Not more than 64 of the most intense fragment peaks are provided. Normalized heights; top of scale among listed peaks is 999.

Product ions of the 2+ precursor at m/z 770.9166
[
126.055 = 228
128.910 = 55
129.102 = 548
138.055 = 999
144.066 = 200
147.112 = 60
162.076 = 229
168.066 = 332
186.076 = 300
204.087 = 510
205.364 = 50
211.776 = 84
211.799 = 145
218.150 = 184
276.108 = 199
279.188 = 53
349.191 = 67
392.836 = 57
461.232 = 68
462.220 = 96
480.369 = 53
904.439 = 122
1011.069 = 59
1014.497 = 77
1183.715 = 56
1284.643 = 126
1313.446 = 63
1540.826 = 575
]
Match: KKGNVEIHTNAMAK - 90%
Modified residues: none
Precursor error: -0.3 ppm
Matched intensity: 29%
Bond coverage: 5 of 13
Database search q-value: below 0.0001
Protein: Dihydrolipoyl dehydrogenase (pdhD, P21880)
Species: Bacillus subtilis
Stretches of unproven order: G3-V5, E6-A11
Fragment ions:
| m/z | ion |
|---|---|
| 129.102 | y1-H2O |
| 147.112 | y1 |
| 218.150 | y2 |
| 349.191 | y3 |
| 1014.497 | y9 |
| 1284.643 | y12 |
| 1540.826 | precursor |

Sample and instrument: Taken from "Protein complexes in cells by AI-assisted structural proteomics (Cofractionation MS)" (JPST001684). Taxon: Bacillus subtilis subsp. subtilis str. 168. Conditions of this sample: strain: 168. Proteins were subjected to digestion with trypsin. Analysis was carried out on Q Exactive.